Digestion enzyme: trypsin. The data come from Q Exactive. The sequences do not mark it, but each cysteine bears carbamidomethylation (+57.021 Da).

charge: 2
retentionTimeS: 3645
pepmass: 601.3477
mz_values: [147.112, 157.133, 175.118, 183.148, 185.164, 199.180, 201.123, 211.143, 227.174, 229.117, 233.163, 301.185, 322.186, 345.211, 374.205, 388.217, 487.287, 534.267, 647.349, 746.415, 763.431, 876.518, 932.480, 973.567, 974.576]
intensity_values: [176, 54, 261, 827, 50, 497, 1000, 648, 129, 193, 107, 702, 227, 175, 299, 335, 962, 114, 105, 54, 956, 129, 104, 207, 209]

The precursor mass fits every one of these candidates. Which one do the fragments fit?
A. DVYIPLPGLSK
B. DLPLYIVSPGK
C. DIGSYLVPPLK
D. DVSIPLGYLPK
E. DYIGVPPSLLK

Option B. Matching b and y ions: 1 for A, 8 for B, 4 for C, 1 for D and 1 for E.

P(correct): 99%
Ions assigned: y1 at 147.112 | LP-CO internal at 183.148 | a2 at 201.123 | LP internal at 211.143 | b2 at 229.117 | y3 at 301.185 | PLY internal at 374.205 | y4 at 388.217 | y5 at 487.287 | y7 at 763.431 | y8 at 876.518 | y9 at 973.567 | y9 iso1 at 974.576